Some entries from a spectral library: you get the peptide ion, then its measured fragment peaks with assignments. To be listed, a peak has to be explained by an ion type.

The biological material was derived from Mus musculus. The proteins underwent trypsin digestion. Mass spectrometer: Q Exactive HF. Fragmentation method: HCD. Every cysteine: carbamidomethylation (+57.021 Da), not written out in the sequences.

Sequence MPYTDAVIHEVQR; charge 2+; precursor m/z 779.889
-----
    136.076:100 [Imm-Y]
    175.119:83 [y1]
    668.348:52 [y5]
    261.123:51 [int. PY]
    233.129:48 [int. PY-28]
    951.540:39 [y8]
    392.164:38 [b3]
    402.246:33 [y3]
    1167.610:31 [y10]
    880.498:26 [y7]
    531.289:25 [y4]
    110.072:25 [Imm-H]
    201.106:24 [a2]
    229.119:22 [int. EV]
    479.264:20 [int. VIHE]
    477.198:18 [int. PYTD]
    229.101:17 [b2]
    1066.562:16 [y9]
    303.178:15 [y2]
    548.235:13 [int. PYTDA]
    288.119:13 [int. TDA]
    362.171:13 [int. PYT]
    366.177:12 [int. HEV]
-----
Est. probability: 99%